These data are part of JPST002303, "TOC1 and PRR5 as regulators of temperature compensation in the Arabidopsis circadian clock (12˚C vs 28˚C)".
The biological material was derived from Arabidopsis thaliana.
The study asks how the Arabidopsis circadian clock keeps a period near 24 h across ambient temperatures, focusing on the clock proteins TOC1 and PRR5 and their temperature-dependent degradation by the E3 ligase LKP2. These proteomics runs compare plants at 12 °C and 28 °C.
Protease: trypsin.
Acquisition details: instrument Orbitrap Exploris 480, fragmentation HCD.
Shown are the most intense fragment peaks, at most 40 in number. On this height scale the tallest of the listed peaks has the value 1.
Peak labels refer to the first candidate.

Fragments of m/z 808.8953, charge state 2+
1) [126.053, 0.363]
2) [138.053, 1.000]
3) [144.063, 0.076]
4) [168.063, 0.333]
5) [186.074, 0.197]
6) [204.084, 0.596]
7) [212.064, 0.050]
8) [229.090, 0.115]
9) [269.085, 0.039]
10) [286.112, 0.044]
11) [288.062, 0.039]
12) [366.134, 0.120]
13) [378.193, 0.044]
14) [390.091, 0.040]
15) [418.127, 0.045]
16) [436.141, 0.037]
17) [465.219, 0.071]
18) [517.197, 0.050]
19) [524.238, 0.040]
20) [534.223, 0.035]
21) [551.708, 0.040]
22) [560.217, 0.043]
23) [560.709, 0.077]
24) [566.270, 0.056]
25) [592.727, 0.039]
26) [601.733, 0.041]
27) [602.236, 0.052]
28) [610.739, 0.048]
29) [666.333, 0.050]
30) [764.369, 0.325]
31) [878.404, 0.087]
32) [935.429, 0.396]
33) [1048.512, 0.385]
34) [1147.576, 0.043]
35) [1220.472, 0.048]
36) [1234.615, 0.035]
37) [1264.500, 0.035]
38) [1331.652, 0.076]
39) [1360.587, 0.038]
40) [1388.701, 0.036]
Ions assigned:
mz,ion
378.193,y(4)
465.219,y(5)
566.270,y(6)
764.369,y(8)
878.404,y(9)
935.429,y(10)
1048.512,y(11)
1147.576,y(12)
1234.615,y(13)
1331.652,y(14)
666.333,y(14) 2+
229.090,b(2)
286.112,b(3)
212.064,b(2)-NH3
269.085,b(3)-NH3
366.134,b(4)-NH3
Sequence: NNGPSVLGNPTTSSGSK
ID confidence: 0.99
Mods: none
Chemical formula: C65H109N21O27
Backbone bonds with an ion: 11 of 16
Measured neutral mass: 1615.776 Da
Order taken from the database: P10-T11, S14-K17